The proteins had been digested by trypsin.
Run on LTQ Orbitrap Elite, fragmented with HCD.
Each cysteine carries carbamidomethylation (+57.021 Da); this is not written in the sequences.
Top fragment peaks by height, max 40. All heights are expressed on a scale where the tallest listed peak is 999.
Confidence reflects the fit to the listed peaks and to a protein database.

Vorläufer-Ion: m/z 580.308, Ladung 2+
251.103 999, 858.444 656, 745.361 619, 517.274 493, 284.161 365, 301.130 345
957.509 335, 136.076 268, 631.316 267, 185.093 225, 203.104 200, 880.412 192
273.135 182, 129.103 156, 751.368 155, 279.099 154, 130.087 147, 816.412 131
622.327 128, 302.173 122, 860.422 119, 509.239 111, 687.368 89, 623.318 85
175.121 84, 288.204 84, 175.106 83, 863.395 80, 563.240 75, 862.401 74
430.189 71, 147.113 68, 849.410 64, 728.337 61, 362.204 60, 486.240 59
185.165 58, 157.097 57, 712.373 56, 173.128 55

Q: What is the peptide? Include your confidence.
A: {"TTVLNNPTGSR": "99%"}

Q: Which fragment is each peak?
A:
* 175.121 = y1
* 517.274 = y5
* 631.316 = y6
* 745.361 = y7
* 858.444 = y8
* 957.509 = y9
* 203.104 = b2
* 302.173 = b3
* 728.337 = y7-NH3
* 185.093 = b2-H2O
* 284.161 = b3-H2O
* 175.106 = a2